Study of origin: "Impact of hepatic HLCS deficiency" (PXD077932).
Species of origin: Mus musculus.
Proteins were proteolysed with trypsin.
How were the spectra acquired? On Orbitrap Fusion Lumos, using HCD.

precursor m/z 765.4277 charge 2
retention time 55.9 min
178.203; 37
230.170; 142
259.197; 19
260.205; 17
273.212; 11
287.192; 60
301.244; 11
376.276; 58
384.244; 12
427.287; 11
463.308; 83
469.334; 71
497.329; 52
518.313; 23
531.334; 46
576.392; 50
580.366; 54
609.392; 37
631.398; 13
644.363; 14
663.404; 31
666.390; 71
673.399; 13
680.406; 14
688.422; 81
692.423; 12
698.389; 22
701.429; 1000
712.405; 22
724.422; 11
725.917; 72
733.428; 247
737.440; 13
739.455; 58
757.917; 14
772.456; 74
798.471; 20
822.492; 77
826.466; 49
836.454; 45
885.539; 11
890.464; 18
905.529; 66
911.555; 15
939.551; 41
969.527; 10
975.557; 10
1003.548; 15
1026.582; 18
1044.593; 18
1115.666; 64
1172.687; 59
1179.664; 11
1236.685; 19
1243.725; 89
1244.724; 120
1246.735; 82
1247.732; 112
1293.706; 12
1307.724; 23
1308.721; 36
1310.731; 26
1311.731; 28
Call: [TMT6plex]-GPLM[Oxidation]M[Oxidation]YISK[TMT6plex] (confidence 90%)
Modifications: a TMT 6/10/11-plex tag on the N-terminus, oxidation on M4, oxidation on M5 and a TMT 6/10/11-plex tag on K9 | Intensity explained: 29% | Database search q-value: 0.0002 | Source protein: Elongation factor 2 (Eef2, P58252) | Position in protein: 392-400 | Neutral mass: 1528.841 Da
Peaks accounted for: {"230.170": "cleaved tag", "259.197": "a1+", "287.192": "b1+", "376.276": "y1+", "384.244": "b2+", "463.308": "y2+", "469.334": "a3+", "497.329": "b3+", "576.392": "y3+", "580.366": "b4-CH4SO+", "644.363": "b4+", "733.428": "p-CH4SO++", "739.455": "y4+", "822.492": "y5-CH4SO+", "890.464": "b6-CH4SO+", "969.527": "y6-CH4SO+", "1003.548": "b7-CH4SO+", "1179.664": "y8-CH4SO+"}